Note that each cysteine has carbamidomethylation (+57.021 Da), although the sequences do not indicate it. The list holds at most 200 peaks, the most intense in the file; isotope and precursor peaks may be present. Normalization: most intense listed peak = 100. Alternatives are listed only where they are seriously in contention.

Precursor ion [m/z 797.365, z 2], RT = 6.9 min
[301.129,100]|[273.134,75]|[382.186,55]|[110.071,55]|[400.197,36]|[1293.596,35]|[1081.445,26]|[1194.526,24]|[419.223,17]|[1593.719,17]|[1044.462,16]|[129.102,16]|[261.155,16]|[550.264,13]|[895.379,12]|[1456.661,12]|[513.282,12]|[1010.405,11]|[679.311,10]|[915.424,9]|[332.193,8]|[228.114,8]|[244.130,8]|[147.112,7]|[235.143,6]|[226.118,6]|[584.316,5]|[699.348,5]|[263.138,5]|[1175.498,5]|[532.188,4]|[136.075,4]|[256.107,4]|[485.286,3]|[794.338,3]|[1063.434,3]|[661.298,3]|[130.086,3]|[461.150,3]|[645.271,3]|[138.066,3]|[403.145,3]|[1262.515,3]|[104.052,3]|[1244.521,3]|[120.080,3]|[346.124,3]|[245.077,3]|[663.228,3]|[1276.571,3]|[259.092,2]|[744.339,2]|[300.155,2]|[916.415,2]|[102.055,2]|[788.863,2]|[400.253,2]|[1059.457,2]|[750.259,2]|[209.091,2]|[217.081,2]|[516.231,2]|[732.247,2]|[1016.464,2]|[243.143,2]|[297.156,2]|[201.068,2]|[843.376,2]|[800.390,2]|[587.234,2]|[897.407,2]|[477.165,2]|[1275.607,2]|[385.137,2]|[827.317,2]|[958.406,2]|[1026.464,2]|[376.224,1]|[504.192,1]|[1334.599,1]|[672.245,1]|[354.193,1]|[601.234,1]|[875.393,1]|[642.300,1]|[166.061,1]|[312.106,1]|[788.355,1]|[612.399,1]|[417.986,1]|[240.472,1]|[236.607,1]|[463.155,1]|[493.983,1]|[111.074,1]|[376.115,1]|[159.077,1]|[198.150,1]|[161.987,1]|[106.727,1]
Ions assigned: 147.11 [y1+ +K], 261.16 [y2+ +N], 332.19 [y3+ +A], 419.22 [y4+ +S], 550.26 [y5+ +M], 679.31 [y6+ +E], 794.34 [y7+ +D], 895.38 [y8+ +T], 1010.41 [y9+ +D], 1081.45 [y10+ +A], 1194.53 [y11+ +I], 1293.60 [y12+ +V], 1456.66 [y13+ +Y], 301.13 [b2+ +HY], 400.20 [b3+ +V], 513.28 [b4+ +I], 584.32 [b5+ +A], 699.35 [b6+ +D], 800.39 [b7+ +T], 915.42 [b8+ +D], 1044.46 [b9+ +E], 1175.50 [b10+ +M], 129.10 [y1-H2O+], 130.09 [y1-NH3+], 243.14 [y2-H2O+], 244.13 [y2-NH3+], 661.30 [y6-H2O+], 1063.43 [y10-H2O+], 1276.57 [y12-NH3+], 382.19 [b3-H2O+], 897.41 [b8-H2O+], 1244.52 [b11-H2O+], 273.13 [a2+], 485.29 [a4+], 1016.46 [a9+], 788.36 [precursor-H2O++], 1593.72 [precursor+], 159.08 [internal SA], 217.08 [internal DT], 235.14 [internal YV-CO], 245.08 [internal DE], 263.14 [internal YV], 300.16 [internal IAD], 346.12 [internal TDE], 376.12 [internal DEM], 376.22 [internal YVI], 403.15 [internal ADTD], 461.15 [internal DTDE], 477.17 [internal TDEM], 102.06 [immonium E], 104.05 [immonium M], 110.07 [immonium H], 136.08 [immonium Y], 111.07 [immonium H M+1], 788.86 [precursor-H2O++ M+1]
Peptide call: HYVIADTDEMSANK
Confidence in the match: 0.99
Runners-up: none
Mods: none
Elemental formula: C67H104N18O25S
Intensity explained: 88%

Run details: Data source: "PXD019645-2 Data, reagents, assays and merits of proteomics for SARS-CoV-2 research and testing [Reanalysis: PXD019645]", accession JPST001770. The digest was prepared with trypsin. The measurements were made on Orbitrap Fusion Lumos.